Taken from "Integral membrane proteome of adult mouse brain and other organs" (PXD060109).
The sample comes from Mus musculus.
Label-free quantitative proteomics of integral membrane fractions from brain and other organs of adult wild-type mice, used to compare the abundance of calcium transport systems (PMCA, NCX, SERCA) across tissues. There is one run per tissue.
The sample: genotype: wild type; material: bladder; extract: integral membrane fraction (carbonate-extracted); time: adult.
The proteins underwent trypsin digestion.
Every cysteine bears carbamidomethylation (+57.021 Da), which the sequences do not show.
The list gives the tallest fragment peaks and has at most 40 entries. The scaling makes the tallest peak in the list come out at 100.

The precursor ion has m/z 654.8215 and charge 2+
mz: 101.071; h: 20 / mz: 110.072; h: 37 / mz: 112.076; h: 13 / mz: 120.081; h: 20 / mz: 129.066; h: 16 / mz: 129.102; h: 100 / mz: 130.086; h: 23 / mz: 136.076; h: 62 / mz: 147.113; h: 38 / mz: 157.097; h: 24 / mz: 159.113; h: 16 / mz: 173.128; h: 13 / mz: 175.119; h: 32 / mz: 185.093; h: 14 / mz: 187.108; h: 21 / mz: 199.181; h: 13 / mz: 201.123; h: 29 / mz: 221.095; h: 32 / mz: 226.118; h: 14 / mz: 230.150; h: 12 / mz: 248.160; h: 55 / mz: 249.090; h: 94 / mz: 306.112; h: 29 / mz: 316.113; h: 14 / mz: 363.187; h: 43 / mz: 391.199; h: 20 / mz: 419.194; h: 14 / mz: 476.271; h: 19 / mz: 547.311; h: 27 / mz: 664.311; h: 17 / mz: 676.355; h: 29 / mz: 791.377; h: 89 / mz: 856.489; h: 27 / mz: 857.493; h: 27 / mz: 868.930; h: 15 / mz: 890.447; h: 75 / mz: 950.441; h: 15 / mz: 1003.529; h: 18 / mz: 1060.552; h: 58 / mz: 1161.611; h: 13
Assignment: M[Oxidation]TGLVDEAIDTK (0.99)
Formula: C54H93N13O22S | Matched intensity: 64% | Backbone bonds with an ion: 10 of 11 | Protein match: Vinculin (Vcl, Q64727) | Protein positions: 709-720 | Neutral mass: 1307.628 Da
Explained peaks: 147.113 [y1+], 248.160 [y2+], 363.187 [y3+], 476.271 [y4+], 547.311 [y5+], 676.355 [y6+], 791.377 [y7+], 890.447 [y8+], 1003.529 [y9+], 1060.552 [y10+], 249.090 [b2+], 306.112 [b3+], 419.194 [b4+], 129.102 [y1-H2O+], 130.086 [y1-NH3+], 230.150 [y2-H2O+], 185.093 [b2-CH4SO+], 221.095 [a2+], 391.199 [a4+], 316.113 [int(DEA)]